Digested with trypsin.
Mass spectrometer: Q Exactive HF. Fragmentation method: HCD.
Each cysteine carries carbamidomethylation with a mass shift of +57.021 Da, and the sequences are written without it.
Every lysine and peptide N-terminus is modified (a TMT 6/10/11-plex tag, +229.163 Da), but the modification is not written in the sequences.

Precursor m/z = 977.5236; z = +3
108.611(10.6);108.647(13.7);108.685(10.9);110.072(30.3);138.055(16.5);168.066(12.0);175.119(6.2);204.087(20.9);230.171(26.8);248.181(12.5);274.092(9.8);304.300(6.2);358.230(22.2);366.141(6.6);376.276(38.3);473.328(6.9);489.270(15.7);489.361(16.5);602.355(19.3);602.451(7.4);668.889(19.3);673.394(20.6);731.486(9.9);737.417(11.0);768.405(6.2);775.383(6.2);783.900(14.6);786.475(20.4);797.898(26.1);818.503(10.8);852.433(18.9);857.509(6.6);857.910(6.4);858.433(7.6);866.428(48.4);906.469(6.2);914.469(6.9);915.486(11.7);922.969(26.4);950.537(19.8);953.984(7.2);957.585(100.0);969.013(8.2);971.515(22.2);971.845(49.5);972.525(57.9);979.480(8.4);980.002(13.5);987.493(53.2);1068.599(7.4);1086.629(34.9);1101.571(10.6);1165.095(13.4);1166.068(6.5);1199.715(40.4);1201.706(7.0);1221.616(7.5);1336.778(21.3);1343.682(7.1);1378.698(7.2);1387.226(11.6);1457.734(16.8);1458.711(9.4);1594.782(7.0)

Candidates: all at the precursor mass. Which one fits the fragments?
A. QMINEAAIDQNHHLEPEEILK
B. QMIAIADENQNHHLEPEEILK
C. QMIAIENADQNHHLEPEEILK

Option: B; peptide: QMIAIADENQNHHLEPEEILK. Series b and y, matched ions: 23 for A, 28 for B and 24 for C.

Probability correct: 0.99
Ions assigned: y1 = 376.276, y2 = 489.361, y3 = 602.451, y4 = 731.486, y6 = 957.585, y7 = 1086.629, y8 = 1199.715, y9 = 1336.778, y9^2+ = 668.889, y10^2+ = 737.417, y13^2+ = 915.486, y14^2+ = 980.002, y18^2+ = 1165.095, b1 = 358.230, b2 = 489.270, b3 = 602.355, b4 = 673.394, b5 = 786.475, b6 = 857.509, b8 = 1101.571, b10 = 1343.682, b11 = 1457.734, b12 = 1594.782, b12^2+ = 797.898, b13^2+ = 866.428, b14^2+ = 922.969, b15^2+ = 987.493, b19^2+ = 1221.616, b13-17^2+ = 857.910, b14-17^2+ = 914.469, prec-18^3+ = 971.515, prec-17^3+ = 971.845, Imm-H = 110.072, cleaved tag = 230.171